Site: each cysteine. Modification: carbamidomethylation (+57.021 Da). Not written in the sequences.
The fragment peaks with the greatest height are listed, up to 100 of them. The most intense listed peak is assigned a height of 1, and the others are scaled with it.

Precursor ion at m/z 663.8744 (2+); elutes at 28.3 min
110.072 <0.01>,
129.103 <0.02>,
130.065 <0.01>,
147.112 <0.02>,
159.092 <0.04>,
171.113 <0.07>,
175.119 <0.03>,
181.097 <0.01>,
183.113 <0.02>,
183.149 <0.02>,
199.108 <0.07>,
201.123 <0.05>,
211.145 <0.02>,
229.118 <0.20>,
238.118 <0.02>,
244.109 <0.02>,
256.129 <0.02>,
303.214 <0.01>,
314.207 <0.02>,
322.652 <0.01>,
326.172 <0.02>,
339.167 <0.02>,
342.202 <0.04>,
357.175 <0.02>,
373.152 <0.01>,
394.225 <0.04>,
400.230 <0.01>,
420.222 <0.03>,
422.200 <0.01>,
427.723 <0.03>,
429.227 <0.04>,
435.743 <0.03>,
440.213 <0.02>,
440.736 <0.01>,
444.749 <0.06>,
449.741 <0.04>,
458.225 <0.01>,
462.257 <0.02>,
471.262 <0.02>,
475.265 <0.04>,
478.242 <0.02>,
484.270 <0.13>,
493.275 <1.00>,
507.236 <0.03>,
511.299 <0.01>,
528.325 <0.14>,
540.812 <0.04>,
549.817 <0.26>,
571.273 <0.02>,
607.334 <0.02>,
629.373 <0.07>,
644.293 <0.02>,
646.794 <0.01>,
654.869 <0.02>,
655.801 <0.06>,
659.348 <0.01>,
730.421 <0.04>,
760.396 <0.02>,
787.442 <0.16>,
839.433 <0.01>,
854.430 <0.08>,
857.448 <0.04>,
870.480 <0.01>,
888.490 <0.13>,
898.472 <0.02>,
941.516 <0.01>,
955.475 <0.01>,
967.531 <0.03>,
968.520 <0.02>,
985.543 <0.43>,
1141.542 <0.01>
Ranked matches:
1. LDIPTGTTPQRK (confidence 99%)
Elemental formula: C57H99N17O19; Theoretical neutral mass: 1325.7303 Da; Error: +3.0 ppm; Matched intensity: 80%; Cleavages seen: 10 of 11; Measured neutral mass: 1325.734 Da
Explained peaks:
| m/z | ion |
|---|---|
| 129.103 | y1-18 |
| 147.112 | y1 |
| 171.113 | PT-28 internal |
| 181.097 | PT-18 internal |
| 183.149 | IP-28 internal |
| 199.108 | PT internal |
| 201.123 | a2 |
| 211.145 | IP internal |
| 229.118 | b2 |
| 238.118 | PTG-18 internal |
| 256.129 | PTG internal |
| 303.214 | y2 |
| 314.207 | a3 |
| 326.172 | DIP internal |
| 342.202 | b3 |
| 357.175 | PTGT internal |
| 394.225 | y7^2+ |
| 435.743 | y8-18^2+ |
| 444.749 | y8^2+ |
| 458.225 | PTGTT internal |
| 484.270 | y9-18^2+ |
| 493.275 | y9^2+ |
| 511.299 | y4-17 |
| 528.325 | y4 |
| 540.812 | y10-18^2+ |
| 549.817 | y10^2+ |
| 607.334 | y11^2+ |
| 629.373 | y5 |
| 654.869 | precursor-18^2+ |
| 730.421 | y6 |
| 787.442 | y7 |
| 870.480 | y8-18 |
| 888.490 | y8 |
| 967.531 | y9-18 |
| 968.520 | y9-17 |
| 985.543 | y9 |

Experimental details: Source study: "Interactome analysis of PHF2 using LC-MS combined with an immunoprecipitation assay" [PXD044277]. The sample is from Homo sapiens. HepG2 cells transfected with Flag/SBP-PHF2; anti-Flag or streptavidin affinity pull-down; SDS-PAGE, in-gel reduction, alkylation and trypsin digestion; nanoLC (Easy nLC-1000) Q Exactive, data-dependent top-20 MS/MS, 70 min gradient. Conditions of this sample: strain: HepG2; material: cells; genotype: overexpression of Flag/SBP-tagged PHF2; extract: anti-Flag affinity pull-down; treatment: bait: Flag/SBP-PHF2. Protease used: trypsin. Data were collected with HCD fragmentation on Q Exactive.